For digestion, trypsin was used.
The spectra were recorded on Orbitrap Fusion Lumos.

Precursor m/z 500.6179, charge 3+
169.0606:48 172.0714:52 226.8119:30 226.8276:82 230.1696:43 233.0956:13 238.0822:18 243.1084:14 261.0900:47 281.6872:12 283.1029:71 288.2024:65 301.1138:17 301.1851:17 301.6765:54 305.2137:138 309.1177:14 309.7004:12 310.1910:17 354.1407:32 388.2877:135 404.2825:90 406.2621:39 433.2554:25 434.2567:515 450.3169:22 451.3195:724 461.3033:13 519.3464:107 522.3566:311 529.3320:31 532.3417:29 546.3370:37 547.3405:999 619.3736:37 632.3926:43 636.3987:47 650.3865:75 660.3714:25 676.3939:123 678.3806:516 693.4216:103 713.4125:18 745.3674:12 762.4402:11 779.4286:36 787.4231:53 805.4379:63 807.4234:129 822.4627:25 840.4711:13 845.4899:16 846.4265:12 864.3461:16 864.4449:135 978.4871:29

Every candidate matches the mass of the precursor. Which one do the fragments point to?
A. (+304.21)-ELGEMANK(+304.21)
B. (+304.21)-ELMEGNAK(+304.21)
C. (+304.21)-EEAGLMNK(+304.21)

Chosen: B ((+304.21)-ELMEGNAK(+304.21)). Tally of matched b and y ions: 5 for A, 11 for B and 2 for C.

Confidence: 0.99
What each peak is: 172.0714 (int(GN)), 233.0956 (int(ME-28)), 243.1084 (int(GNA)), 261.0900 (int(ME)), 283.1029 (int(EGN-18)), 301.1138 (int(EGN)), 305.2137 (intact tag), 310.1910 (y3-17^2), 406.2621 (a1), 434.2567 (b1), 451.3195 (y1), 519.3464 (a2), 522.3566 (y2), 529.3320 (b2-18), 547.3405 (b2), 619.3736 (y3-17), 636.3987 (y3), 650.3865 (a3), 660.3714 (b3-18), 676.3939 (y4-17), 678.3806 (b3), 693.4216 (y4), 779.4286 (a4), 805.4379 (y5-17), 807.4234 (b4), 822.4627 (y5), 846.4265 (b5-18), 864.4449 (b5), 978.4871 (b6)